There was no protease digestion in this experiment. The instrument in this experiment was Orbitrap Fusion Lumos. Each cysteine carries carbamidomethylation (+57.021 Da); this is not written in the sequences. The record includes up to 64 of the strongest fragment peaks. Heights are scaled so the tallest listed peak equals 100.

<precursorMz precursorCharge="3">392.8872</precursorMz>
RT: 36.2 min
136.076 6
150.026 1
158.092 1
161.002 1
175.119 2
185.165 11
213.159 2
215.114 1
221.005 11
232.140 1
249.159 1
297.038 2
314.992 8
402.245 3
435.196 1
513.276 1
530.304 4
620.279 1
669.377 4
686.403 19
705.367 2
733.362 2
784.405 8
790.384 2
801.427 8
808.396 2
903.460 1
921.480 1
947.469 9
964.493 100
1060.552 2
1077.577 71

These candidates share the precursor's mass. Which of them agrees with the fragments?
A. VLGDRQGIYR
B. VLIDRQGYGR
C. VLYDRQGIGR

Selected: C, VLYDRQGIGR. Matched b and y ions: 5 for A, 5 for B and 9 for C.

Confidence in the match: very strong
Identified fragments: 136.076 [Y immonium], 158.092 [y1-NH3], 175.119 [y1], 185.165 [a2], 213.159 [b2], 215.114 [y2-NH3], 232.140 [y2], 402.245 [y4], 435.196 [internal YDR], 513.276 [y5-NH3], 530.304 [y5], 669.377 [y6-NH3], 686.403 [y6], 784.405 [y7-NH3], 801.427 [y7], 947.469 [y8-NH3], 964.493 [y8], 1060.552 [y9-NH3], 1077.577 [y9]